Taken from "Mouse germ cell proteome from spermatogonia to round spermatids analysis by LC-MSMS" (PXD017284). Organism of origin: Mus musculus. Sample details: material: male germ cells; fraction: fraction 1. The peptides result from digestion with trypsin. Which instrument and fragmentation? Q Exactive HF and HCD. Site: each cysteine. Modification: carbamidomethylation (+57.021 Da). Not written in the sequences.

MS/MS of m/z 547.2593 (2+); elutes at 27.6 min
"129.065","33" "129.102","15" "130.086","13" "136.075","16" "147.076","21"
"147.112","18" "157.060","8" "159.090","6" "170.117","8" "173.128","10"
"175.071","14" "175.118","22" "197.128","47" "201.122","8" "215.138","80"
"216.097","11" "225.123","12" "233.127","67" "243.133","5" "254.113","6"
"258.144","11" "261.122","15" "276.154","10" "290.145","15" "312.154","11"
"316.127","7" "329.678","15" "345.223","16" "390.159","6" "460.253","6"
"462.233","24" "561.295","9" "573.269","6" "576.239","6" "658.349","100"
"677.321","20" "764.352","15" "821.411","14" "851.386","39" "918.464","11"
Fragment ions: 215.138 -> a2, 851.386 -> y7, 462.233 -> y3, 677.321 -> y5, 147.112 -> y1, 129.102 -> y1-18, 764.352 -> y6, 130.086 -> y1-17, 225.123 -> b2-18, 258.144 -> y2-18, 312.154 -> b3-18, 276.154 -> y2, 573.269 -> y4-17, 390.159 -> int(SSSQ), 159.090 -> imm. W, 243.133 -> b2
Peptide: EISSSQWEK [almost certain, 99%]
Formula: C47H72N12O18; Calculated monoisotopic mass: 1092.5088 Da; Error: -4.3 ppm; Explained intensity: 38%; Cleavages seen: 6 of 8; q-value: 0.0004; Source protein: Origin recognition complex subunit 5 (Orc5, Q9WUV0); Taxon: Mus musculus; Neutral mass: 1092.504 Da